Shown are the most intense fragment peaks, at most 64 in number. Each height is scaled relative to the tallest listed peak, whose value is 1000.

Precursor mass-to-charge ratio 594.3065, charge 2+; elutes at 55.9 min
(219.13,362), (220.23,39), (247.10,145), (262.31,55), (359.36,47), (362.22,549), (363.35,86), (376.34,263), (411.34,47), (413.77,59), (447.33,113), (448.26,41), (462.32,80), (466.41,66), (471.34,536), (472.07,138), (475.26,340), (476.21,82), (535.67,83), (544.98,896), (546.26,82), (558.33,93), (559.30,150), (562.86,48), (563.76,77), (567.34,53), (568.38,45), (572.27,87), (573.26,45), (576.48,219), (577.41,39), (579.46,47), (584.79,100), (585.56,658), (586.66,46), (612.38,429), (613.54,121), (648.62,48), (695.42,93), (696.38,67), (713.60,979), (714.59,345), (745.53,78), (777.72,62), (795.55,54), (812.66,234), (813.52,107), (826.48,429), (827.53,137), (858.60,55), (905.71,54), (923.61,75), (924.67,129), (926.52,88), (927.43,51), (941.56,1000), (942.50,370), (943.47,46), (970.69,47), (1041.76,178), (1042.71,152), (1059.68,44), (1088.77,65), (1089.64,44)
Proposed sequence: VFDLTHVNDK
Chance of being right: 99%
Formula: C53H82N14O17 | Precursor mass error: +0.2 ppm | Share of listed intensity explained: 81% | Cleavages seen: 8 of 9 | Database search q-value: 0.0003 | Source protein: Kynurenine formamidase (HNR31_000105, A0A7W0BWW4) | Organism: Thermaerobacillus caldiproteolyticus
Peak labels: 219.13 (a2), 247.10 (b2), 262.31 (y2), 359.36 (y3-NH3), 362.22 (b3), 363.35 (b3 isotope), 376.34 (y3), 413.77 (y7 2+), 447.33 (a4), 462.32 (y8-H2O 2+), 471.34 (y8 2+), 475.26 (y4 or b4), 544.98 (y9 2+), 558.33 (b5-H2O), 576.48 (b5), 577.41 (b5 isotope), 585.56 (p-H2O 2+), 612.38 (y5), 613.54 (y5 isotope), 695.42 (b6-H2O or y6-H2O), 713.60 (y6), 714.59 (y6 isotope), 812.66 (b7), 813.52 (b7 isotope), 826.48 (y7), 827.53 (y7 isotope), 923.61 (y8-H2O), 926.52 (b8), 927.43 (b8 isotope), 941.56 (y8), 942.50 (y8 isotope), 1041.76 (b9), 1088.77 (y9), 1089.64 (y9 isotope)

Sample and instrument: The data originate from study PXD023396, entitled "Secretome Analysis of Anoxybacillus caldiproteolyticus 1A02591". Taxon: Thermaerobacillus caldiproteolyticus. Sample details: strain: 1A02591; material: culture supernatant (secretome); medium: casein medium (0.3% casein, 0.2% yeast extract, artificial seawater, pH 7.5); time: 12 h growth at 55°C; extract: TCA/acetone precipitated proteins, trypsin digest; genome: JAEILW000000000. The protein sample was treated with trypsin for digestion. Note that the data were acquired on LTQ Orbitrap Elite with CID fragmentation. Expect fragment mass errors of up to 0.5 m/z.